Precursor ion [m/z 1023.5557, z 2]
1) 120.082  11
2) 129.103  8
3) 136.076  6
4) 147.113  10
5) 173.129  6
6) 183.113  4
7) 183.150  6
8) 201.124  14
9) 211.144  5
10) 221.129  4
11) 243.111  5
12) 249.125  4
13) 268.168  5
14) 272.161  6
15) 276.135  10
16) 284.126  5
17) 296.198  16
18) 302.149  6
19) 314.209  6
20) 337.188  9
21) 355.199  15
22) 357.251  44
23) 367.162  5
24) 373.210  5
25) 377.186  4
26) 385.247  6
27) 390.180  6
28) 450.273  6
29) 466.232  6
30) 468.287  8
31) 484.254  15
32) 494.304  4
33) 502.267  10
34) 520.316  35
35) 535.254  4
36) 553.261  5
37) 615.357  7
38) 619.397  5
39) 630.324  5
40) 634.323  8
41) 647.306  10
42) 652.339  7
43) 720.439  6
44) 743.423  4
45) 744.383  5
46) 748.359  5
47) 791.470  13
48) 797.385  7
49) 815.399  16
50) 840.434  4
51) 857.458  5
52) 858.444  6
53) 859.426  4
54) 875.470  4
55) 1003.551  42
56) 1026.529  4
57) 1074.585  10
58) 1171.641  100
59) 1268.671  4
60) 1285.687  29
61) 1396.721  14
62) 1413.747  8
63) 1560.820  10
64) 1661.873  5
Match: LSIATFQNPAPDATVYPLK
Match confidence: 99%
Other contenders: none found
Modifications: none
Elemental formula: C95H148N22O28
Monoisotopic mass: 2045.0833 Da
Precursor error: +6.6 ppm
Matched intensity: 77%
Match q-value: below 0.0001
Observed mass: 2045.097 Da
Assigned peaks:
1) 120.082  11 imm. F
2) 129.103  8 y1-H2O
3) 136.076  6 imm. Y
4) 147.113  10 y1
5) 173.129  6 a2
6) 183.113  4 b2-H2O
7) 183.150  6 int PL-CO
8) 201.124  14 b2
9) 211.144  5 int PL
10) 221.129  4 int TF-CO
11) 243.111  5 int QN
12) 249.125  4 int TF
13) 268.168  5 unassigned
14) 272.161  6 int SIA
15) 276.135  10 int FQ
16) 284.126  5 int APD
17) 296.198  16 b3-H2O
18) 302.149  6 unassigned
19) 314.209  6 b3
20) 337.188  9 unassigned
21) 355.199  15 unassigned
22) 357.251  44 y3
23) 367.162  5 unassigned
24) 373.210  5 int SIAT
25) 377.186  4 int TFQ
26) 385.247  6 b4
27) 390.180  6 int FQN
28) 450.273  6 unassigned
29) 466.232  6 unassigned
30) 468.287  8 b5-H2O
31) 484.254  15 unassigned
32) 494.304  4 unassigned
33) 502.267  10 unassigned
34) 520.316  35 y4
35) 535.254  4 unassigned
36) 553.261  5 int PAPDAT
37) 615.357  7 b6-H2O
38) 619.397  5 unassigned
39) 630.324  5 unassigned
40) 634.323  8 unassigned
41) 647.306  10 int PDATVY
42) 652.339  7 unassigned
43) 720.439  6 y6
44) 743.423  4 unassigned
45) 744.383  5 unassigned
46) 748.359  5 unassigned
47) 791.470  13 y7
48) 797.385  7 unassigned
49) 815.399  16 unassigned
50) 840.434  4 unassigned
51) 857.458  5 b8-H2O
52) 858.444  6 b8-NH3
53) 859.426  4 unassigned
54) 875.470  4 b8
55) 1003.551  42 y9
56) 1026.529  4 b10-NH3
57) 1074.585  10 y10
58) 1171.641  100 y11
59) 1268.671  4 y12-NH3
60) 1285.687  29 y12
61) 1396.721  14 y13-NH3
62) 1413.747  8 y13
63) 1560.820  10 y14
64) 1661.873  5 y15

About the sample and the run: Sampled organism(s): Arabidopsis thaliana. Recorded for this sample: strain: Col-0; genotype: wild type; material: seedlings (cotyledons); treatment: none (no lincomycin); time: 6 days after sowing; extract: soluble protein fraction. Proteolytic enzyme: trypsin. Recorded on Q Exactive.